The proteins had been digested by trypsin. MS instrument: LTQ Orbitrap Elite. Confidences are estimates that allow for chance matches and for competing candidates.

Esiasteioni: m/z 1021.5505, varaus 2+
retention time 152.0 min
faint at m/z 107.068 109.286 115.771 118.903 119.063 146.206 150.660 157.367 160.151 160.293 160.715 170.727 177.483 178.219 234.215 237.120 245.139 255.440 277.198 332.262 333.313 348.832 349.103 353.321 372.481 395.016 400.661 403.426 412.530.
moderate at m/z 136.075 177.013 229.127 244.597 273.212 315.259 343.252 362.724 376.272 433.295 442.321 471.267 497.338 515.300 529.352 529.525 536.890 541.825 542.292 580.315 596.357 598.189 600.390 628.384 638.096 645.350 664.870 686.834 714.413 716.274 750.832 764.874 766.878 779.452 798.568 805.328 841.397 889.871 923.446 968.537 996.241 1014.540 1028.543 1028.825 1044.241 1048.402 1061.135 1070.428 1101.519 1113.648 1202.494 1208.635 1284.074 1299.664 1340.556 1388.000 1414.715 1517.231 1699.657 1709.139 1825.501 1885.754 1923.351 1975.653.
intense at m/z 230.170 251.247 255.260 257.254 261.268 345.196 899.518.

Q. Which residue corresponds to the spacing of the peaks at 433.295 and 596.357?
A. Observed 163.062, residue mass 163.063, matched to tyrosine (Y).

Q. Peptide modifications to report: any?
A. Yes. Present: a TMT 6/10/11-plex tag on the N-terminus, deamidation on N9 and a TMT 6/10/11-plex tag on K15.

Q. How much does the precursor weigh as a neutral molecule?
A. Computed: 2041.086 Da. Method: (m/z − 1.00728) × 2.

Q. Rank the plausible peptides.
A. [TMT6plex]-DLGLSAQNN[Deamidated]GVFYGK[TMT6plex]
Confidence in the match: confident, 99%

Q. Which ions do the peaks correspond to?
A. 136.075 imm(Y); 230.170 intact tag; 345.196 b_1; 376.272 y_1; 433.295 y_2; 515.300 b_3; 596.357 y_3; 600.390 a_4; 628.384 b_4; 899.518 y_6; 1014.540 y_7; 1028.543 b_8; 1299.664 b_11; 1414.715 y_11